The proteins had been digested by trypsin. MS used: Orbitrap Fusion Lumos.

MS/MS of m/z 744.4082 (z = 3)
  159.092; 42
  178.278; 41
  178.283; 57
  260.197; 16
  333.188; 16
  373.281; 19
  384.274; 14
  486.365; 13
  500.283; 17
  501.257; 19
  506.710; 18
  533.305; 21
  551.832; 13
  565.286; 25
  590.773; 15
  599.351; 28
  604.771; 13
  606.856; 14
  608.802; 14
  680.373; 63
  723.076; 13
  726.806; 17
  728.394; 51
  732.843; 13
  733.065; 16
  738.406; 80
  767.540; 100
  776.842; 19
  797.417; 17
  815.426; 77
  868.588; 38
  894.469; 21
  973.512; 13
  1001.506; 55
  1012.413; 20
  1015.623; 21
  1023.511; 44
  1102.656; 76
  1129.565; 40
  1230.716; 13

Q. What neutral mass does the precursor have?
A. 2230.203 Da [(m/z − 1.00728) × 3].

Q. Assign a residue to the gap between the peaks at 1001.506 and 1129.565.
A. Between the peaks lies a gap of 128.059, matching glutamine (Q), for which the residue mass is 128.059.

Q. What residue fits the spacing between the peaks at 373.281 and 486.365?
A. Gap of 113.084 observed, consistent with residue mass 113.084 for leucine or isoleucine (L/I).

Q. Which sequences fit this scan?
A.
1) TREIVESWQSM(ox)TPALLLLK 0.99

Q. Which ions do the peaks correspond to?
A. 767.540: y7, 738.406: precursor-H2O³⁺, 815.426: b7, 1102.656: y10, 1001.506: b8, 728.394: b6, 159.092: W immonium, 1129.565: b9, 868.588: y8, 599.351: b5, 565.286: b9²⁺, 1015.623: y9, 373.281: y3, 501.257: b8²⁺, 500.283: b4, 797.417: b7-H2O, 260.197: y2, 606.856: y11-H2O²⁺, 608.802: b10²⁺, 384.274: y7²⁺, 973.512: a8, 1230.716: y11, 723.076: precursor-CH4SO³⁺, 551.832: y10²⁺, 732.843: b12²⁺, 486.365: y4

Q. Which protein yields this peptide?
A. Uncharacterized protein YccF (yccF, O34478), residues 115 to 133.

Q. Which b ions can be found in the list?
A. b4, b5, b6, b7, b8, b9, b10 and b12.

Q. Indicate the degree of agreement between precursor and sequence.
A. The m/z calculates to 744.4083, so the error is -0.2 ppm.

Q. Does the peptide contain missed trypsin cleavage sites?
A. 1, located after R2.